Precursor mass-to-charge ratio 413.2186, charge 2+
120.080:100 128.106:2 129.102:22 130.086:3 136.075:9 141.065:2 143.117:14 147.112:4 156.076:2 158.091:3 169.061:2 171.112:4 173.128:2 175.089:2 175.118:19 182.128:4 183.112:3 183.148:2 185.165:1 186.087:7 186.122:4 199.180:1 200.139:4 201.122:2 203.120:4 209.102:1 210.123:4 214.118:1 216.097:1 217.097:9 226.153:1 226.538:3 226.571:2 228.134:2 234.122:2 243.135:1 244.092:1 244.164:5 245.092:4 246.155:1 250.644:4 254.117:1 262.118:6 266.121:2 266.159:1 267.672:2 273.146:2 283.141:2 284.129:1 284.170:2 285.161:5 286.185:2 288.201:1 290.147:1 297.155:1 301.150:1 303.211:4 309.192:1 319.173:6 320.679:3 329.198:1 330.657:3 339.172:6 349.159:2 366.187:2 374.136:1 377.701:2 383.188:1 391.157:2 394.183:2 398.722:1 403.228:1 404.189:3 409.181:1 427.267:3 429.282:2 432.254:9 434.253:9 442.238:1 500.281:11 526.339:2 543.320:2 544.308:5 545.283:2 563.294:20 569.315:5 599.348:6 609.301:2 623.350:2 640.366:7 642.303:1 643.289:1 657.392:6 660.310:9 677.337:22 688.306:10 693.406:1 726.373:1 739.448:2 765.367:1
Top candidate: ANAHIGSR
Estimated confidence: 85%
Also possible: another sequence or form, 15%
PTMs: none
Chemical formula: C33H56N14O11
Calculated mass: 824.4253 Da
Error: -3.2 ppm
Explained intensity: 13%
Protein match: Pseudouridine synthase family protein (Ferpe_0337, H9UAD5)
Location: 22-29
Organism: Fervidobacterium pennivorans
Cleavage: one end was not made by the enzyme
Marked peaks: a2 at 158.091 | b2-NH3 at 169.061 | y1 at 175.118 | b2 at 186.087 | y5²⁺ at 285.161 | y3 at 319.173 | y6²⁺ at 320.679 | a4 at 366.187 | y7²⁺ at 377.701 | b4 at 394.183 | y4 at 432.254 | y5 at 569.315

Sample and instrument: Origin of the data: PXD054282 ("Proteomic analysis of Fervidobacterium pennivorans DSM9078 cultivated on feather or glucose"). The sample was obtained from Fervidobacterium pennivorans DSM 9078. Experimental condition: strain: DSM 9078; genome: CP003260. Proteolysis: trypsin. The spectra were recorded on Orbitrap Exploris 480.